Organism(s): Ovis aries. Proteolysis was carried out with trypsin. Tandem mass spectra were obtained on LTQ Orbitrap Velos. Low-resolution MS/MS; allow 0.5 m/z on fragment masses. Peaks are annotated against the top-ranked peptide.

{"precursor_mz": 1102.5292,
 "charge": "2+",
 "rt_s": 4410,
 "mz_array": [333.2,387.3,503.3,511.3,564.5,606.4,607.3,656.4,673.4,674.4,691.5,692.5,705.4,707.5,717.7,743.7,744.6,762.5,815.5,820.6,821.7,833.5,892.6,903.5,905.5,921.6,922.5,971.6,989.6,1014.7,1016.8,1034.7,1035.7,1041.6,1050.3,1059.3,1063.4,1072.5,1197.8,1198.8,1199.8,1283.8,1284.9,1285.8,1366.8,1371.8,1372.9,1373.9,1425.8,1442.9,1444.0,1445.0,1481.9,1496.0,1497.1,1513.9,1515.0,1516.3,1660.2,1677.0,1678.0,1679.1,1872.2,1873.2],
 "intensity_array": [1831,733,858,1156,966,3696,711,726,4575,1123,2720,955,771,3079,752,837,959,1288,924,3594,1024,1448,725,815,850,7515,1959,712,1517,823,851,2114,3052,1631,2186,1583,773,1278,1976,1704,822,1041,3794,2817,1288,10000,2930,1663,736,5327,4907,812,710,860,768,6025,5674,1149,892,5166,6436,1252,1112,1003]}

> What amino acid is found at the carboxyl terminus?
K, that is, lysine.

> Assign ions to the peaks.
y2 +WK (333.2); y5 +GSE (606.4); y6 +T (707.5); y7 +L (820.6); y8 +T (921.6); y9 +L (1034.7); y10 +Y (1197.8); y11 +S (1284.9); y12 +S (1371.8); y13 +A (1442.9); y14 +A (1513.9); y15 +Y (1677.0); b6 (691.5); b7 +A (762.5); b8 +A (833.5); b12 (1283.8); y13-NH3 (1425.8); b5-NH3 (511.3); b6-H2O (673.4); b7-H2O (744.6); b8-H2O (815.5); b9-NH3 (903.5); b10-H2O (989.6); b13-H2O (1366.8); a9 (892.6); y5 13C (607.3); b6 13C (692.5); y7 13C (821.7); y8 13C (922.5); y10 13C (1198.8); y11 13C (1285.8); y12 13C (1372.9); y13 13C (1444.0); y14 13C (1515.0); y15 13C (1678.0)

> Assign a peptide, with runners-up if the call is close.
[Gln->pyro-Glu]-QSNSKYAASSYLTLTGSEWK
Certainty: high, 99%
Next best: -